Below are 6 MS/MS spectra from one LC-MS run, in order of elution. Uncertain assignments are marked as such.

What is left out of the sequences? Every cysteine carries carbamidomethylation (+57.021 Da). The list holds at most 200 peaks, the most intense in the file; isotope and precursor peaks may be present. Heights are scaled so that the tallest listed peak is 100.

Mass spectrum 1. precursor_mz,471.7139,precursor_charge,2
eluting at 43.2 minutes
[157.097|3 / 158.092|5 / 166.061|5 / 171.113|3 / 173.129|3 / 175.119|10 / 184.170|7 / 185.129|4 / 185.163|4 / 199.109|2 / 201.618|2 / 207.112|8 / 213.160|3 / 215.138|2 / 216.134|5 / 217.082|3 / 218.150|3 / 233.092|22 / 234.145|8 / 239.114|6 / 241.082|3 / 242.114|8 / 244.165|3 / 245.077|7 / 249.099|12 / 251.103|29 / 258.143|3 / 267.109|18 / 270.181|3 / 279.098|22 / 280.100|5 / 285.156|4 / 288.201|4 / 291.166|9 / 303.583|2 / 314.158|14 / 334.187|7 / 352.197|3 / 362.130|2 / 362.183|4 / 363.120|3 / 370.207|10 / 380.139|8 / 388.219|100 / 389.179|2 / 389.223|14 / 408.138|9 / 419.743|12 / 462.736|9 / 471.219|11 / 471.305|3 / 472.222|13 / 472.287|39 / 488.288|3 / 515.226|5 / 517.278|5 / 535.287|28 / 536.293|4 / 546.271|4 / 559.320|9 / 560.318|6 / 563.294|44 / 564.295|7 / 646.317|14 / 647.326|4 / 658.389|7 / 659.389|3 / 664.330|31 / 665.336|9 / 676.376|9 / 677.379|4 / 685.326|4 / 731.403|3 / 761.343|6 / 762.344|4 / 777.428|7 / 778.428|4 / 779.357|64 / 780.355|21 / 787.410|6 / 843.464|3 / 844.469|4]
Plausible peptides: {"YDEFPGSK": "99%"}
Elemental formula: C43H59N9O15 | Calculated mass: 941.4131 Da
Ion assignments: 234.145 y2; 291.166 y3; 388.219 y4; 535.287 y5; 664.330 y6; 779.357 y7; 279.098 b2; 408.138 b3; 216.134 y2-18; 370.207 y4-18; 517.278 y5-18; 646.317 y6-18; 761.343 y7-18; 251.103 a2; 217.082 int DE-28; 242.114 int PGS; 245.077 int DE; 389.179 int FPGS; 280.100 b2 M+1; 389.223 y4 M+1; 536.293 y5 M+1; 647.326 y6-18 M+1; 665.336 y6 M+1; 762.344 y7-18 M+1; 780.355 y7 M+1

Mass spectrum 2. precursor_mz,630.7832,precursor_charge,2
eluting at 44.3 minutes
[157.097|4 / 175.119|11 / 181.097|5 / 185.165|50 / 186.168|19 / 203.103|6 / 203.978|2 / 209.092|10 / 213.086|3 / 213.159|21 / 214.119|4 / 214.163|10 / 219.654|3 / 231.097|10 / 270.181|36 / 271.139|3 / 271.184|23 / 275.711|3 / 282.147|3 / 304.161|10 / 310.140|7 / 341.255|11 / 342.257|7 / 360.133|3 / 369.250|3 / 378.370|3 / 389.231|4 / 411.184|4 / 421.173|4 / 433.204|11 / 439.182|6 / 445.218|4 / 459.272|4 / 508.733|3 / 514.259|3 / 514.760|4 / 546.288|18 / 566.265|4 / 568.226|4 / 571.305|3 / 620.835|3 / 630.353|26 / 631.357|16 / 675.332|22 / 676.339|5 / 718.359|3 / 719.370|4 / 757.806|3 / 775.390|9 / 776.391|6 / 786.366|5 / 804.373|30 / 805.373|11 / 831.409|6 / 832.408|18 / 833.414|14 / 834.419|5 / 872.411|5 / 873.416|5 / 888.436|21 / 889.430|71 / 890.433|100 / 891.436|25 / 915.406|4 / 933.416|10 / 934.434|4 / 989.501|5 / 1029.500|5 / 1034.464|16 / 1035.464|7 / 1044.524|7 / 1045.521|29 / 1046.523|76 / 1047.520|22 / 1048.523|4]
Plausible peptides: {"EPTEEEIEER": "99%"}
Elemental formula: C51H81N13O24 | Calculated mass: 1259.5517 Da
Ion assignments: 175.119 y1; 304.161 y2; 433.204 y3; 546.288 y4; 675.332 y5; 804.373 y6; 933.416 y7; 1034.464 y8; 566.265 y9^2+; 786.366 y6-18; 915.406 y7-18; 508.733 y8-18^2+; 209.092 b2-18; 310.140 b3-18; 439.182 b4-18; 568.226 b5-18; 676.339 y5 M+1; 805.373 y6 M+1; 1035.464 y8 M+1

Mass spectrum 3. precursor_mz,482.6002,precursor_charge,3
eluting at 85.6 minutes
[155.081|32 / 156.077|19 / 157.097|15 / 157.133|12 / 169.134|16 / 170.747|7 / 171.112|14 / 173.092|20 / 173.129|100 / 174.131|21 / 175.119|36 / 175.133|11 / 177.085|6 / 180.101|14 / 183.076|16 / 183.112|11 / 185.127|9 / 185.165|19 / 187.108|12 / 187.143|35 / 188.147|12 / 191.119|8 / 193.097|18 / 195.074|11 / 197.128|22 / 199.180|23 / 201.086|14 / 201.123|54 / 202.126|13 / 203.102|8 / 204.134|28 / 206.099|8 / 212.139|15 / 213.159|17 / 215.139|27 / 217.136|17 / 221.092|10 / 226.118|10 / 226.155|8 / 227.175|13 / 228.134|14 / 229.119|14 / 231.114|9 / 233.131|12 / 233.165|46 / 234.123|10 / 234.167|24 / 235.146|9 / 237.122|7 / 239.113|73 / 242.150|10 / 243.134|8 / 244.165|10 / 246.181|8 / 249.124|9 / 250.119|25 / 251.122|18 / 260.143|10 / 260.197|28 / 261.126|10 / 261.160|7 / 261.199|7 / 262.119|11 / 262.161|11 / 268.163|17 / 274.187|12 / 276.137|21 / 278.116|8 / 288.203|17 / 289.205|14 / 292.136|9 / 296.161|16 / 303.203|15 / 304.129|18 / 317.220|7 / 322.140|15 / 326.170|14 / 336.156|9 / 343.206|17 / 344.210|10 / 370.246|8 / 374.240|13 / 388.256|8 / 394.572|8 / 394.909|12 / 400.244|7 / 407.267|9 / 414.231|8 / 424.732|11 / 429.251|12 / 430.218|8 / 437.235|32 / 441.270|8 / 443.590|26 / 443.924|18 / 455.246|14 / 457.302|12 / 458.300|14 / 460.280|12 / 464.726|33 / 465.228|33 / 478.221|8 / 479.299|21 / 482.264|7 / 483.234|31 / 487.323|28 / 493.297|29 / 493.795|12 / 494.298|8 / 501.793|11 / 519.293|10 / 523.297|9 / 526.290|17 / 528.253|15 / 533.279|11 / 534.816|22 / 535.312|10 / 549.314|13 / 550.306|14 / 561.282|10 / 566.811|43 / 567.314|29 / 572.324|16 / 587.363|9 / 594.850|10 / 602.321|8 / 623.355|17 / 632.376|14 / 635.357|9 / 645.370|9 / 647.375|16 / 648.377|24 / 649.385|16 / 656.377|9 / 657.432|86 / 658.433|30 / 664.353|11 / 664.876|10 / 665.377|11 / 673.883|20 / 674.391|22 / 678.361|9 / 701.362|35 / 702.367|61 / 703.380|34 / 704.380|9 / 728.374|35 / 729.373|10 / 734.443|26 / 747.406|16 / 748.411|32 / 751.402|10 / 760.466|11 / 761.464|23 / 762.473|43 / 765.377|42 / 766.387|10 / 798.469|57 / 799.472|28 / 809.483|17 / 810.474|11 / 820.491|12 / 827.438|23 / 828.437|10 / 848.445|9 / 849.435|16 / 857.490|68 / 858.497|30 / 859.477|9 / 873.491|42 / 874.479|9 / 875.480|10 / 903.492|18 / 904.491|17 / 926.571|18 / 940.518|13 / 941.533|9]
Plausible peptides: {"EAIM(+15.99)KPQLMQLK": "85%", "EAIMKPQLM(+15.99)QLK": "5%"}
Elemental formula: C63H112N16O18S2 | Calculated mass: 1444.7782 Da
Ion assignments (top candidate): 260.197 y2; 388.256 y3; 519.293 y4; 632.376 y5; 857.490 y7; 429.251 y7^2+; 493.297 y8^2+; 566.811 y9^2+; 623.355 y10^2+; 201.086 b2; 370.246 y3-18; 534.816 y9-64^2+; 183.076 b2-18; 296.161 b3-18; 455.246 b8-18^2+; 173.092 a2; 261.199 y2 M+1; 493.795 y8^2+ M+1; 494.298 y8^2+ M+2; 567.314 y9^2+ M+1; 858.497 y7 M+1

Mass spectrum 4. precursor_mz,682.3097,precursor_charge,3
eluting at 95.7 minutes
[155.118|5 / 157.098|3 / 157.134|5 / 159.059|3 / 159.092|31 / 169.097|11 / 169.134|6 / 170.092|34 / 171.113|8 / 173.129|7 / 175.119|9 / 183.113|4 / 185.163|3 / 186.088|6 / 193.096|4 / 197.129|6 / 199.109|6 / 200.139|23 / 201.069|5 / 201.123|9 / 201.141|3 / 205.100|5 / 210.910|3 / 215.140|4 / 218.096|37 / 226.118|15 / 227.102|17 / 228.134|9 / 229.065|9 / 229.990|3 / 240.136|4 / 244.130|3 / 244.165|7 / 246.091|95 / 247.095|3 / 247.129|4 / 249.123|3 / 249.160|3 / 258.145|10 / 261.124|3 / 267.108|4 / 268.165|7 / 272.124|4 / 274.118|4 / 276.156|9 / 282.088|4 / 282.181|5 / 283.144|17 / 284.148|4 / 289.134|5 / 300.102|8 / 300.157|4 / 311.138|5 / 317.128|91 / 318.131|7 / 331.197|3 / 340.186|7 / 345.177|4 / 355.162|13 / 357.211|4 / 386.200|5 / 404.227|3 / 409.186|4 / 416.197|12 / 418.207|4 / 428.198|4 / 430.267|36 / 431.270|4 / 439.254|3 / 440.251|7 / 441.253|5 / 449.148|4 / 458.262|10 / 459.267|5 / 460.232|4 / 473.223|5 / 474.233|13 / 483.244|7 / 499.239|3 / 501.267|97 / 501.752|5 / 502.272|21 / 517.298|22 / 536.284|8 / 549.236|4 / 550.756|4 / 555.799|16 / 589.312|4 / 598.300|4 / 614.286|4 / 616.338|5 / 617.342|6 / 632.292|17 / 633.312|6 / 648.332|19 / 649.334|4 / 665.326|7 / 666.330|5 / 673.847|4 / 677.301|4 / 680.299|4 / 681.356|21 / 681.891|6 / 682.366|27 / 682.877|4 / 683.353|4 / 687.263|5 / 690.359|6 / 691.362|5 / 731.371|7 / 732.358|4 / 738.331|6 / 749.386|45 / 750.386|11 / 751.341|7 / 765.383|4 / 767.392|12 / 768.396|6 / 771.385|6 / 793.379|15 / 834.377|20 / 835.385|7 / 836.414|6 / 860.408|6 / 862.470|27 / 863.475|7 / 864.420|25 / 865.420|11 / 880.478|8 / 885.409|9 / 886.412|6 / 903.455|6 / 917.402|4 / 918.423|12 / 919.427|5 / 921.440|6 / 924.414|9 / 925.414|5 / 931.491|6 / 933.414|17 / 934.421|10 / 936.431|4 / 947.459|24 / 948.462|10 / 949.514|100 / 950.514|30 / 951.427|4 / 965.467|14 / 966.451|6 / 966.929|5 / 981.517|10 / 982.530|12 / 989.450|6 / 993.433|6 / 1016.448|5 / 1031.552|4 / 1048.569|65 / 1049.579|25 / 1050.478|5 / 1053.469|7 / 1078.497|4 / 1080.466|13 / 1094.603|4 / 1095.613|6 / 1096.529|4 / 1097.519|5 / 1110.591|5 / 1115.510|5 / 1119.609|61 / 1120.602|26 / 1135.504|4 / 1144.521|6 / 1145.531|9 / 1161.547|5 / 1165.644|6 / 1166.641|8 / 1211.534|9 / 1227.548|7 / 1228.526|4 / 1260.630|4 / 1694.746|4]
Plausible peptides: {"IGEVHEGAATMDWM(+15.99)PQEK": "75%", "IGEVHEGAATM(+15.99)DWMPQEK": "20%"}
Ion assignments (top candidate): 276.156 y2; 501.267 y4; 834.377 y6; 171.113 b2; 300.157 b3; 536.284 b5; 665.326 b6; 793.379 b8; 864.420 b9; 965.467 b10; 483.244 b10^2+; 1211.534 b12; 258.145 y2-18; 386.200 y3-18; 409.186 y6-17^2+; 885.409 y7-64; 1016.448 y8-64; 947.459 b10-18; 474.233 b10-18^2+; 1078.497 b11-18; 226.118 int AAT-18; 244.130 int AAT; 355.162 int PQE; 449.148 int DWM(+15.99); 159.092 imm(W); 502.272 y4 M+1; 666.330 b6 M+1; 835.385 y6 M+1; 865.420 b9 M+1; 886.412 y7-64 M+1; 948.462 b10-18 M+1
Likely also present: NMAVSLTMSPSVK/2 at m/z 682.85, with 246.091 b2; 317.128 b3; 416.197 b4; 430.267 y4; 517.298 y5; 749.386 y7; 862.470 y8; 1048.569 y10; 1119.609 y11

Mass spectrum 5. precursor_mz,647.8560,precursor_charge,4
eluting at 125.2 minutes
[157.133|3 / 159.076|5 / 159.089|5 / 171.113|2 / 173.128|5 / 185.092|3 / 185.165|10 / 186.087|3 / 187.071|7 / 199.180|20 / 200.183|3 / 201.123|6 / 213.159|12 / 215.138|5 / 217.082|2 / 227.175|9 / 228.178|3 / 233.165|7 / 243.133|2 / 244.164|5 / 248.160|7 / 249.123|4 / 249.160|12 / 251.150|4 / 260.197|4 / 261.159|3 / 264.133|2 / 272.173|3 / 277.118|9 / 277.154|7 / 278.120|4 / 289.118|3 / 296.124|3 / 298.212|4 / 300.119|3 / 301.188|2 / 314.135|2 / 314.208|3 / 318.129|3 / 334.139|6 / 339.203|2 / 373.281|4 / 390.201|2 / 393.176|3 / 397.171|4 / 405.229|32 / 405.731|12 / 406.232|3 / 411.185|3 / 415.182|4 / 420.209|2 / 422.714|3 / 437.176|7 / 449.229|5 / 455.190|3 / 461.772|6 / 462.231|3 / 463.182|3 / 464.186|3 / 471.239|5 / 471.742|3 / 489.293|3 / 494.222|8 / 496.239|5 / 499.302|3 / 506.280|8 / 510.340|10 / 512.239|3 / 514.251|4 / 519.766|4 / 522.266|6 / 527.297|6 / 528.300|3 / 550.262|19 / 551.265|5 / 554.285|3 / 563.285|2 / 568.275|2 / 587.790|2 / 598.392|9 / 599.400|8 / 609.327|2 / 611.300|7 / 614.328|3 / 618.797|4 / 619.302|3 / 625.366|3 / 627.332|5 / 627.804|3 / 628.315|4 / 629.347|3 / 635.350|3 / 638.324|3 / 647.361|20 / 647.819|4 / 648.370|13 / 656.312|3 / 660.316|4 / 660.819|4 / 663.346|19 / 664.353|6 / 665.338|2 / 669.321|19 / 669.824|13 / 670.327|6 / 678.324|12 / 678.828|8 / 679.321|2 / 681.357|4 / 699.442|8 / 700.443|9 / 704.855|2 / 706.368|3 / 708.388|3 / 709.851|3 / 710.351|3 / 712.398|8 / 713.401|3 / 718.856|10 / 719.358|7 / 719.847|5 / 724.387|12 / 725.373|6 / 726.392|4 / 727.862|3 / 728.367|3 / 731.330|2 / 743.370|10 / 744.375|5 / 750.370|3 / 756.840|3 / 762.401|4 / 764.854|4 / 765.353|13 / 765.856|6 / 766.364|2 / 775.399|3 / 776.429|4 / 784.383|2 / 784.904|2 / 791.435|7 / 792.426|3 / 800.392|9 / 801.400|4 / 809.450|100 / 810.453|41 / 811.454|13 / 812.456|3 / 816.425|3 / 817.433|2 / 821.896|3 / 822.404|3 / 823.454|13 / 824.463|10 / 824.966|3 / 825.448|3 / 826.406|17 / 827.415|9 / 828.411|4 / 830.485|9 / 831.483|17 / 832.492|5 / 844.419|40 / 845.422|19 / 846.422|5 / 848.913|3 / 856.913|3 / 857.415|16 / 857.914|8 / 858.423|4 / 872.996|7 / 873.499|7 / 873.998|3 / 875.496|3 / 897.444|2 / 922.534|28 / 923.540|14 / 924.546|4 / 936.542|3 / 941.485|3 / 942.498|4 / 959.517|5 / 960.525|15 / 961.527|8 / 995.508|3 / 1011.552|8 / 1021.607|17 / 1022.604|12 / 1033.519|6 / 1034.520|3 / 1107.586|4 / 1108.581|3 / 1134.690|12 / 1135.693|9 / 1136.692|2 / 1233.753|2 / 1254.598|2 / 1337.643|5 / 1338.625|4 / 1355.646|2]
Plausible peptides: {"YLIHSETPPSETVLVLPSDHLIK": "99%"}
Elemental formula: C119H190N28O36 | Calculated mass: 2587.3898 Da
Ion assignments: 260.197 y2; 373.281 y3; 510.340 y4; 625.366 y5; 712.398 y6; 809.450 y7; 405.229 y7^2+; 922.534 y8; 461.772 y8^2+; 1021.607 y9; 1134.690 y10; 1233.753 y11; 872.996 y16^2+; 277.154 b2; 527.297 b4; 614.328 b5; 743.370 b6; 844.419 b7; 422.714 b7^2+; 471.239 b8^2+; 519.766 b9^2+; 563.285 b10^2+; 1254.598 b11; 627.804 b11^2+; 1355.646 b12; 678.324 b12^2+; 727.862 b13^2+; 791.435 y7-18; 792.426 y7-17; 826.406 b7-18; 462.231 b8-18^2+; 618.797 b11-18^2+; 1337.643 b12-18; 669.321 b12-18^2+; 718.856 b13-18^2+; 775.399 b14-18^2+; 249.160 a2; 499.302 a4; 816.425 a7; 173.128 int TV-28; 185.092 int PS; 185.165 int VL-28; 199.180 int LI-28; 201.123 int TV; 213.159 int VL; 217.082 int SE; 227.175 int LI; 251.150 int IH; 296.124 int PSE-18; 300.119 int PSD; 314.135 int PSE; 314.208 int TVL; 318.129 int SET; 411.185 int PPSE; 415.182 int SETP; 437.176 int PSDH; 455.190 int HSET; 514.251 int PSETV; 550.262 int PSDHL; 611.300 int PPSETV; 627.332 int PSETVL; 663.346 int PSDHLI; 200.183 int LI-28 M+1; 228.178 int LI M+1; 405.731 y7^2+ M+1; 406.232 y7^2+ M+2; 471.742 b8^2+ M+1; 528.300 b4 M+1; 551.265 int PSDHL M+1; 619.302 b11-18^2+ M+1; 664.353 int PSDHLI M+1; 669.824 b12-18^2+ M+1; 670.327 b12-18^2+ M+2; 678.828 b12^2+ M+1; 713.401 y6 M+1; 719.358 b13-18^2+ M+1; 728.367 b13^2+ M+1; 744.375 b6 M+1; 810.453 y7 M+1; 811.454 y7 M+2; 812.456 y7 M+3; 817.433 a7 M+1; 827.415 b7-18 M+1; 828.411 b7-18 M+2; 845.422 b7 M+1; 846.422 b7 M+2; 873.499 y16^2+ M+1; 873.998 y16^2+ M+2; 923.540 y8 M+1; 924.546 y8 M+2; 1022.604 y9 M+1; 1135.693 y10 M+1; 1136.692 y10 M+2

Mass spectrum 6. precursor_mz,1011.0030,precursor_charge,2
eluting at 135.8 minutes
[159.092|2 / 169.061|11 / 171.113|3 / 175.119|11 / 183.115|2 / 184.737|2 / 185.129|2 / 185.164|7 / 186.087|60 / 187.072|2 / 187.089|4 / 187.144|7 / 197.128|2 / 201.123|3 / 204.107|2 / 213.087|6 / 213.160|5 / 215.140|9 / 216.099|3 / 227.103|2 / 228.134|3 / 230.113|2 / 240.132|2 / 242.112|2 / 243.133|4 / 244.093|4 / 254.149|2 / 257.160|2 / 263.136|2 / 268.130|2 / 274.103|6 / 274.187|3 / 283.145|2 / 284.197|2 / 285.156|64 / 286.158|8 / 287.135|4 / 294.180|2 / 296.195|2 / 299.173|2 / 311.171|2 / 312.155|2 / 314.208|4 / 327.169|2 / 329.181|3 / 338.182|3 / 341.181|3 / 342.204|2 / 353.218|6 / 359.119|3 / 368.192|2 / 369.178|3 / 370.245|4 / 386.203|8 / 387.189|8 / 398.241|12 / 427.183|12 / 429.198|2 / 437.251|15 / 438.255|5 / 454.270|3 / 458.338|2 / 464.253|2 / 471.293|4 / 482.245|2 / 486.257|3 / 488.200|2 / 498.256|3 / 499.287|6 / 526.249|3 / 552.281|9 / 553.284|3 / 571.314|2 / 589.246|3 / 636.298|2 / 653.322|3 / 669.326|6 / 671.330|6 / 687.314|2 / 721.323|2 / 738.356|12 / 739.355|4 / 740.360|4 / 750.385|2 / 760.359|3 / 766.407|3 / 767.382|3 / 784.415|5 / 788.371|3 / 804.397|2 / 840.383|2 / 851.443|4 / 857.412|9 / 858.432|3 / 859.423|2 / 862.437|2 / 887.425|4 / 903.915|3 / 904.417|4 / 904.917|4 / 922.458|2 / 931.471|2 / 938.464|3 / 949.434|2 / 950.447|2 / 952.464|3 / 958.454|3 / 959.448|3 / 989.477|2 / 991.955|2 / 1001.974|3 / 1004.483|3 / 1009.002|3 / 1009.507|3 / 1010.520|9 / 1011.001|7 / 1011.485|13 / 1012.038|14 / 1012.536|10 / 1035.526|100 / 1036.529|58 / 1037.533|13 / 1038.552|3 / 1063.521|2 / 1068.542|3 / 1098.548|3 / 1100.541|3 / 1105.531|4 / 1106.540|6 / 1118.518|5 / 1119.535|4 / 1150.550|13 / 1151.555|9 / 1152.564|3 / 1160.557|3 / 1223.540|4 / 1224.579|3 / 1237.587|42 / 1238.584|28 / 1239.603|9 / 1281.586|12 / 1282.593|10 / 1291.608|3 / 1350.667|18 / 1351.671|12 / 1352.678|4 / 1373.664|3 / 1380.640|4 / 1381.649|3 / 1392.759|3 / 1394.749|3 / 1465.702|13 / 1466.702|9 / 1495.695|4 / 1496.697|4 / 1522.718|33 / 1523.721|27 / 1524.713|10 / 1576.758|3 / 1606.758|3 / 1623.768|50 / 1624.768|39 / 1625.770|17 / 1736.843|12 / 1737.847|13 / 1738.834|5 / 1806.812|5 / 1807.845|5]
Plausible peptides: {"GQVITGDISDPSLWDYVR": "99%"}
Elemental formula: C90H137N23O30 | Calculated mass: 2019.9902 Da
Ion assignments: 175.119 y1; 274.187 y2; 437.251 y3; 552.281 y4; 738.356 y5; 851.443 y6; 938.464 y7; 1035.526 y8; 1150.550 y9; 1237.587 y10; 1350.667 y11; 1465.702 y12; 1522.718 y13; 1623.768 y14; 1736.843 y15; 186.087 b2; 285.156 b3; 398.241 b4; 499.287 b5; 671.330 b7; 784.415 b8; 721.323 y5-17; 1606.758 y14-17; 169.061 b2-17; 268.130 b3-17; 653.322 b7-18; 766.407 b8-18; 257.160 a3; 370.245 a4; 471.293 a5; 1011.001 parent^2+; 185.164 int VI-28; 187.144 int IT-28; 197.128 int IT-18; 201.123 int IS; 213.087 int DP; 213.160 int VI; 215.140 int IT; 228.134 int QV; 274.103 int TGD; 296.195 int VIT-18; 314.208 int VIT; 387.189 int ITGD; 159.092 imm(W); 187.089 b2 M+1; 286.158 b3 M+1; 438.255 y3 M+1; 553.284 y4 M+1; 739.355 y5 M+1; 740.360 y5 M+2; 1036.529 y8 M+1; 1037.533 y8 M+2; 1151.555 y9 M+1; 1152.564 y9 M+2; 1238.584 y10 M+1; 1351.671 y11 M+1; 1352.678 y11 M+2; 1466.702 y12 M+1; 1523.721 y13 M+1; 1524.713 y13 M+2; 1624.768 y14 M+1; 1625.770 y14 M+2; 1737.847 y15 M+1

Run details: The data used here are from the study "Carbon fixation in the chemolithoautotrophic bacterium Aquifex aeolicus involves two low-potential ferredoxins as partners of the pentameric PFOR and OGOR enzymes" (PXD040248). The specimen is from Aquifex aeolicus. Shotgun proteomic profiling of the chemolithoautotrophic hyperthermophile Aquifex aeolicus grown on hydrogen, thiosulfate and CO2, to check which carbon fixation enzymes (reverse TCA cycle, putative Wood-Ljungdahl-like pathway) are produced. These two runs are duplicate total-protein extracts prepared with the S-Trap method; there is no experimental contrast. Conditions of this sample: strain: VF5; material: cells; medium: SME mineral medium with thiosulfate under H2/CO2; time: late exponential phase; extract: total protein extract (5% SDS), S-Trap digestion. The digesting enzyme was trypsin. These are HCD spectra acquired on Q Exactive.